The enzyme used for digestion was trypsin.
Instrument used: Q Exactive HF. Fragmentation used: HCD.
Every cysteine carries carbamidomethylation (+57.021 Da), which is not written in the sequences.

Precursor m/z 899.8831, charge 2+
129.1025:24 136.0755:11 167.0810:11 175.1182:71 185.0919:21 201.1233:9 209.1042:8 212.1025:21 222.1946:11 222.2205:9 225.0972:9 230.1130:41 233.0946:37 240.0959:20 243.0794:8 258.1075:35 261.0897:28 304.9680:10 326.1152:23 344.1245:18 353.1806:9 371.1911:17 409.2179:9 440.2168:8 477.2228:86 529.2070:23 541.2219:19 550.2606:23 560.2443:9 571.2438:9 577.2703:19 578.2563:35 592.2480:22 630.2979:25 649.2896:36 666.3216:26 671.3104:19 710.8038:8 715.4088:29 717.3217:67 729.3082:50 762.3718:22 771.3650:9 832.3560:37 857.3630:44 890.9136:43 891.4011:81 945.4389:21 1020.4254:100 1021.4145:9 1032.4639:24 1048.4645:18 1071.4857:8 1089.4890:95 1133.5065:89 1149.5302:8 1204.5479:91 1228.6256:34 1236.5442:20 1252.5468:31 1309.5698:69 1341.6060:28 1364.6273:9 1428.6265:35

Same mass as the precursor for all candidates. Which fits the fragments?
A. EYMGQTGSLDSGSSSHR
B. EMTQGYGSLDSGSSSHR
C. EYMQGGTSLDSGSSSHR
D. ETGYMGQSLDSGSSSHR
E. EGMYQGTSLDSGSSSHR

B.

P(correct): 99%
Assignments: {"175.1182": "y1", "630.2979": "y6", "717.3217": "y7", "832.3560": "y8", "945.4389": "y9", "1032.4639": "y10", "1089.4890": "y11", "1252.5468": "y12", "1309.5698": "y13", "261.0897": "b2", "1071.4857": "y11-18", "710.8038": "y14-17^2+", "243.0794": "b2-18", "344.1245": "b3-18", "529.2070": "b5-18", "233.0946": "a2", "136.0755": "immonium Y"}